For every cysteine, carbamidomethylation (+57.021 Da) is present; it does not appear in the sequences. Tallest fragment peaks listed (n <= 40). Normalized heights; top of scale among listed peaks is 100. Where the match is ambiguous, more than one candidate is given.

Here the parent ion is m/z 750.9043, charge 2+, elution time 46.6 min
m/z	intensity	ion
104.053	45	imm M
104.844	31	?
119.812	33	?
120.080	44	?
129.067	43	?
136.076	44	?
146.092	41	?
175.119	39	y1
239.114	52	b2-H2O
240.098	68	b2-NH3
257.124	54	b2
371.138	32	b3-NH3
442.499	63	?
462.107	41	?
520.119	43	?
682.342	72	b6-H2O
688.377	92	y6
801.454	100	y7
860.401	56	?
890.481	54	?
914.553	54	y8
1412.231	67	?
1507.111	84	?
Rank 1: QQMQAILSQNAIR (fairly high, 90%)
Modifications: none | Chemical formula: C62H109N21O20S | Monoisotopic mass: 1499.7878 Da | Precursor mass error: +4.1 ppm | Backbone bonds with an ion: 5 of 12 | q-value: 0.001 | Source protein: Flagellar biosynthetic protein FlhB (flhB, A0AA87TEK4) | Order not fixed by the main ion series: M3-A5, S8-I12

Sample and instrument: Sample conditions: material: cell pellet. The peptides come from proteins digested with trypsin. Data were collected on Q Exactive.